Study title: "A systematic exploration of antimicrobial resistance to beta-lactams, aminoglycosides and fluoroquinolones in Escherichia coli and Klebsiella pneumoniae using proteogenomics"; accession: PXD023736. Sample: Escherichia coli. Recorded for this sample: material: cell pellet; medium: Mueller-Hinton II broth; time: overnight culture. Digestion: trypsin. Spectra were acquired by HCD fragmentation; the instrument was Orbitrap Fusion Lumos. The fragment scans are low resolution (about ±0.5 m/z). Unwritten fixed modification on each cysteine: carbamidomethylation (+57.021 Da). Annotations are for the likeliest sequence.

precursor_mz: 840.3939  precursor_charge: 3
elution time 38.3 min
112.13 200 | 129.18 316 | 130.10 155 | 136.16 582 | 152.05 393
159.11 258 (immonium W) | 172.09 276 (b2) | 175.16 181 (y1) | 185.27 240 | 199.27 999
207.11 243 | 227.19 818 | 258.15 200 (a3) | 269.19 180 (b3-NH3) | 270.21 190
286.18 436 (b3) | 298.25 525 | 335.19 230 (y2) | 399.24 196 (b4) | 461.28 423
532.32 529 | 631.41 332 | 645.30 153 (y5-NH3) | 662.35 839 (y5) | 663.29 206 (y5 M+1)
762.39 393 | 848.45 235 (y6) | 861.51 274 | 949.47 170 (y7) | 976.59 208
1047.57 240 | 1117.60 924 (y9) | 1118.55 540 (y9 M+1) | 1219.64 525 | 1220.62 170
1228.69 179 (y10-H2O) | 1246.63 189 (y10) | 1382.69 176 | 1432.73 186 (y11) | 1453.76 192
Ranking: {"NGNLATASTEKWEPATWPTECR": "confident, 99%"}
PTMs: only the fixed ones
Chemical formula: C108H163N31O37S
Monoisotopic mass: 2518.1547 Da
Backbone bonds with an ion: 11 of 21
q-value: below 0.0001
Protein: Hydrogenase-1 large chain (hyaB, P0ACD8)
Residues: 479-500
Neutral mass: 2518.160 Da
Order taken from the database: N1-G2, A5-K11, P14-A15, P18-E20